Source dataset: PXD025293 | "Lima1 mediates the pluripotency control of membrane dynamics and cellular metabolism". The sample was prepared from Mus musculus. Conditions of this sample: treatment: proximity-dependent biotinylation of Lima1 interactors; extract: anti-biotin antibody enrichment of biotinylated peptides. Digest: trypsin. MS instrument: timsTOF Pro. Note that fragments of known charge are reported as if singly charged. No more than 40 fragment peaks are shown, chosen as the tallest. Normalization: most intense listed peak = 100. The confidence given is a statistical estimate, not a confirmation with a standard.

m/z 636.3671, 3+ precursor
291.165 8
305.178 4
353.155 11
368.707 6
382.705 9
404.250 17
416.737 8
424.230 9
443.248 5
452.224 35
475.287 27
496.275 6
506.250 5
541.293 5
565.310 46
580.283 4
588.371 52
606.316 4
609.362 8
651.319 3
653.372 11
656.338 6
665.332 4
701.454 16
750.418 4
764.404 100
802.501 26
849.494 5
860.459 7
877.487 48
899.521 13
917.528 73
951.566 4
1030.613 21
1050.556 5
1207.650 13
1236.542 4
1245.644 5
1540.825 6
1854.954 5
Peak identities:
- y3 +GSK, 291.165
- y4 +I, 404.250
- y5 +A, 475.287
- y6 +L, 588.371
- y7 +L, 701.454
- y8 +T, 802.501
- y9 +D, 917.528
- y10 +L, 1030.613
- b3 +SHQ, 353.155
- b4 +V, 452.224
- b5 +L, 565.310
- b7 +AQ, 764.404
- b7++, 382.705
- b8 +L, 877.487
- y9-H2O, 899.521
- b8-NH3, 860.459
- a4, 424.230
- a8, 849.494
- internal-LLDT, 443.248
Proposed sequence: SHQVLAQLLDTLLAIGSK (confidence 99%)
Modifications: none
Calculated monoisotopic mass: 1906.0888 Da
Matched intensity: 82%
Cleavages seen: 12 of 17
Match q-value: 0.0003
Source protein: Integrator complex subunit 4 (Ints4, Q8CIM8)
Protein's organism: Mus musculus
Precursor neutral mass: 1906.079 Da